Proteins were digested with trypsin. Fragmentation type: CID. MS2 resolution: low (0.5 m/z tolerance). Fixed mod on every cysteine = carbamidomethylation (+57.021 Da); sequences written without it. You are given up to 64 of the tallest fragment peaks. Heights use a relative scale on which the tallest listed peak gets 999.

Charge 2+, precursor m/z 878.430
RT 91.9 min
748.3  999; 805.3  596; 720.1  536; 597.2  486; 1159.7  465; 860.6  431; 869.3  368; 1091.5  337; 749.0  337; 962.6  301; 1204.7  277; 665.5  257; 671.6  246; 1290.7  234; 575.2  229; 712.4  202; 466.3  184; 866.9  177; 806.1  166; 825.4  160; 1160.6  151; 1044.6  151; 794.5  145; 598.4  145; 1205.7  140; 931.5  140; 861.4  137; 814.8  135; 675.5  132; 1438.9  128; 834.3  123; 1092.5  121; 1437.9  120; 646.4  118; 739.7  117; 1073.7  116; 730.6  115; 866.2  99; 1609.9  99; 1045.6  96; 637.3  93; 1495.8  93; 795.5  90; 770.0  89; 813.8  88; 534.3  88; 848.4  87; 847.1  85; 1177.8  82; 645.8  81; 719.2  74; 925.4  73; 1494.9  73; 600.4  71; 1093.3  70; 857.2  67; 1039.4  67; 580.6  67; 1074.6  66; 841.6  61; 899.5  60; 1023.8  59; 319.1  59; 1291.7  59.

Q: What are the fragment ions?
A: 319.1 = y3, 466.3 = y4, 534.3 = b5-H2O, 580.6 = b10²⁺, 597.2 = y5, 598.4 = y5 iso1, 665.5 = b6, 671.6 = y11²⁺, 712.4 = y6, 720.1 = y12²⁺, 748.3 = y13²⁺, 794.5 = b7, 795.5 = b7 iso1, 805.3 = y14²⁺ or b14²⁺, 825.4 = y7, 869.3 = precursor-H2O²⁺, 931.5 = b8, 962.6 = y8, 1044.6 = b9, 1045.6 = b9 iso1, 1091.5 = y9, 1092.5 = y9 iso1, 1159.7 = b10, 1160.6 = b10 iso1, 1204.7 = y10, 1205.7 = y10 iso1, 1290.7 = b11, 1291.7 = b11 iso1, 1437.9 = b12, 1438.9 = y12, 1494.9 = b13, 1495.8 = y13, 1609.9 = b14

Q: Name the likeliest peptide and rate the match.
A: FIGPHLEHLDMFGDK, probability 0.99